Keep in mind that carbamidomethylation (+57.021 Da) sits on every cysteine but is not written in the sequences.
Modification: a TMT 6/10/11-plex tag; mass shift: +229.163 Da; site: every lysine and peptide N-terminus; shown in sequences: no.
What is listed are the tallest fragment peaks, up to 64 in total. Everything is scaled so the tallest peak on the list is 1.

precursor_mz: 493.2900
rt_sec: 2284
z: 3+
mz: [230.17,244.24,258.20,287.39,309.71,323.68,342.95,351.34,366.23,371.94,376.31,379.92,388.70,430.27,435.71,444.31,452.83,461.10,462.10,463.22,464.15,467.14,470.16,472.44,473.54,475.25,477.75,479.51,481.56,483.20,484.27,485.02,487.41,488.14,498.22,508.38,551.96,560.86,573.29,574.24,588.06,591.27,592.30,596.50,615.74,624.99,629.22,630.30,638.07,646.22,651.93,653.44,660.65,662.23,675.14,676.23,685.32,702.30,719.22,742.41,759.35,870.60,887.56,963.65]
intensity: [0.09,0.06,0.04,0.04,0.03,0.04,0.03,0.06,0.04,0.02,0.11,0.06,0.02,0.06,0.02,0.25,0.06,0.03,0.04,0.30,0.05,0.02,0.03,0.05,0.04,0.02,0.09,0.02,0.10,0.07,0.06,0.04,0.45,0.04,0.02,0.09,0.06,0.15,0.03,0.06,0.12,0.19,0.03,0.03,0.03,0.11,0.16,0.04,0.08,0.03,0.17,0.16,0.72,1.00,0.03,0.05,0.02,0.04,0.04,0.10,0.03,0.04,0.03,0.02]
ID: REMLQQSK (prob. 99%)
Mods: only the fixed ones
Molecular formula: C57[13C]8H114N16[15N]2O18S
Calculated mass: 1476.8488 Da
Share of listed intensity explained: 22%
Backbone bonds with an ion: 5 of 7
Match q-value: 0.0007
Precursor neutral mass: 1476.848 Da
Order not shown by the fragments: R1-M3
Fragment annotation: y1+ = 376.31 | b5++ = 444.31 | y2+ = 463.22 | y2+ M+1 = 464.15 | b6++ = 508.38 | y3-H2O+ = 573.29 | y3+ = 591.27 | y3+ M+1 = 592.30 | b3-NH3+ = 629.22 | b3-NH3+ M+1 = 630.30 | b3+ = 646.22 | y4+ = 719.22 | b4+ = 759.35 | b5+ = 887.56

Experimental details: The sample material stems from Homo sapiens. The peptides result from digestion with trypsin. Fragment spectra were generated by CID and measured on Orbitrap Fusion Lumos. Fragments were measured at unit resolution, so match them within 0.5 m/z.